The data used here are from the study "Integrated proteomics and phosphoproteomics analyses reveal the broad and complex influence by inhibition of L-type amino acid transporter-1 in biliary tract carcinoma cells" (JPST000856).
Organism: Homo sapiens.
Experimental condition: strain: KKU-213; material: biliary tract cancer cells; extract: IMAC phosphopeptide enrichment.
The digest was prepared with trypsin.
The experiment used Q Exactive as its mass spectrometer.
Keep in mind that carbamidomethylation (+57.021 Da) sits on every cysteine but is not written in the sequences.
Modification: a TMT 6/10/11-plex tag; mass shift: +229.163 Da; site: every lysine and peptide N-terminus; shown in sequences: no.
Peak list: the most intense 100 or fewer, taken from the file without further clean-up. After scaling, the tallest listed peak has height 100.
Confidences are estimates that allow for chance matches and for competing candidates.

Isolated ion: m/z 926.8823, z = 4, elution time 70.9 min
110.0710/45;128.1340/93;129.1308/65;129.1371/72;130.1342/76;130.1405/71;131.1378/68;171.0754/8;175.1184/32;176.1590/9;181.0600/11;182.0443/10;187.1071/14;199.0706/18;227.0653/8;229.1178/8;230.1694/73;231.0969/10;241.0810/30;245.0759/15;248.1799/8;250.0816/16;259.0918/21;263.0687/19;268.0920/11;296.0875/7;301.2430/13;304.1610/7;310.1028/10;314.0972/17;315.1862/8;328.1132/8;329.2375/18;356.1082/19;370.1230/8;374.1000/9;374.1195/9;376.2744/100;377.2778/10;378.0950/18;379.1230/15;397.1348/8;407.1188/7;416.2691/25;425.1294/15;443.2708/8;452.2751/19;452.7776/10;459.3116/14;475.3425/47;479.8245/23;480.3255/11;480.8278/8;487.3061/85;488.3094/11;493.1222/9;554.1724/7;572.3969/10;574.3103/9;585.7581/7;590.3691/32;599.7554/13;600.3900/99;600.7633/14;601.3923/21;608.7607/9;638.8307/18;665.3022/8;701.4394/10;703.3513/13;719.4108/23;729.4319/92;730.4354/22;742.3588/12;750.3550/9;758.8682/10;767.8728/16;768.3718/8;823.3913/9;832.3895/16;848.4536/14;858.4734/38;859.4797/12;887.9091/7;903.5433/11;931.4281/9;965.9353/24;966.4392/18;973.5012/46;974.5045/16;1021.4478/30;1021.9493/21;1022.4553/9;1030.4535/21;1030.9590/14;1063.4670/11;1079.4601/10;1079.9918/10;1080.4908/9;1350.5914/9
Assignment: VSALEEDM[Oxidation]DDVES[Phospho]S[Phospho]EEEEEEDEKLER
ID confidence: near certain
PTMs: oxidation on M8, phosphorylation on S13 and phosphorylation on S14 | Theoretical neutral mass: 3703.5150 Da | Error: -4.0 ppm | Explained intensity: 59% | Cleavages seen: 16 of 25 | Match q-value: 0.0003 | Organism: Homo sapiens
Interpreted peaks:
tag reporter	128.13
tag reporter	129.13
tag reporter	129.14
tag reporter	130.13
tag reporter	130.14
tag reporter	131.14
y1	175.12
whole tag	230.17
a1	301.24
y2	304.16
b1	329.24
int EED-H2O	356.11
int EED	374.12
int DM[Oxidation]D	378.10
b2	416.27
y5-H2O 2+	443.27
y5 2+	452.28
y5 2+ M+1	452.78
a3	459.31
b3	487.31
b3 M+1	488.31
int DM[Oxidation]DD	493.12
a4	572.40
y7 2+	574.31
b4	600.39
b4 M+1	601.39
y8 2+	638.83
a5	701.44
y9 2+	703.35
b5	729.43
b5 M+1	730.44
y10-H2O 2+	758.87
y10 2+	767.87
y10 2+ M+1	768.37
y11-H2O 2+	823.39
y11 2+	832.39
b6	858.47
b6 M+1	859.48
y12-H2O 2+	887.91
y5	903.54
y13-H3PO4 2+	931.43
b7	973.50
b7 M+1	974.50
b10	1350.59